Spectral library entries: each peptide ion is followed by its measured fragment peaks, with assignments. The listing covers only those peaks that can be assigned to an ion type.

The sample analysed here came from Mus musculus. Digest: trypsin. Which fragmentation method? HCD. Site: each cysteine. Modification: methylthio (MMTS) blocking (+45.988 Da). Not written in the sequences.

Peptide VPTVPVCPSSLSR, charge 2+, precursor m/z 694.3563
<peaks>
991.469	999 [y9]
298.176	207 [b3]
280.165	173 [b3-H2O]
1191.585	108 [y11]
496.239	102 [y9^2]
369.250	81 [a4]
197.128	78 [b2]
379.234	76 [b4-H2O]
397.245	74 [b4]
795.348	74 [y7]
169.134	61 [a2]
181.097	55 [internal PT-H2O]
646.353	55 [y6]
1090.538	47 [y10]
199.107	42 [internal PT]
175.119	41 [y1]
894.416	38 [y8]
644.821	38 [y12^2]
545.772	24 [y10^2]
974.443	22 [y9-NH3]
1288.636	20 [y12]
171.113	20 [internal PT-CO]
201.124	19 [internal TV]
173.128	17 [internal TV-CO]
</peaks>
P(correct): 99%